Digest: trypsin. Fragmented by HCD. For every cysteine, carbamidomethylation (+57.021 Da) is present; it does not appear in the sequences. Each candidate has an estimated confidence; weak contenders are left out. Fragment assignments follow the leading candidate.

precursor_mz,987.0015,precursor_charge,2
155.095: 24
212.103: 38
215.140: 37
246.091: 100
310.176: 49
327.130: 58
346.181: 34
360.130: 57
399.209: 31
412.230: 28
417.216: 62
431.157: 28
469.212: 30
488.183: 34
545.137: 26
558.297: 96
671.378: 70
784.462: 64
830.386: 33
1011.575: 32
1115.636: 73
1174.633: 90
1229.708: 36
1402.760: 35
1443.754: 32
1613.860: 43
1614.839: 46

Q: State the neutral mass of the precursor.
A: M = (m/z − 1.00728) × 2 = 1971.988 Da.

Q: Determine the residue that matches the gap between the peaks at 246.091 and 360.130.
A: The residue matching the gap of 114.039 is asparagine (N), residue mass 114.043.

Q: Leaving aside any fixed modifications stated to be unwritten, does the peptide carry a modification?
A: No, there is none to report.

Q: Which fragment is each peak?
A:
- 212.103: int(NP)
- 215.140: int(IT)
- 246.091: b2
- 310.176: y2
- 327.130: int(PND)
- 360.130: b3
- 558.297: y4
- 671.378: y5
- 784.462: y6
- 1402.760: y11
- 1613.860: y13

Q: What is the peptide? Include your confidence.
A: MNNPNDIYNILITFYK - 0.99

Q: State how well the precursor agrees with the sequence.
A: A theoretical m/z of 986.9955 puts the error at +6.1 ppm.

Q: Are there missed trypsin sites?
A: None were missed.

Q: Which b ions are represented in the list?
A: b2 and b3.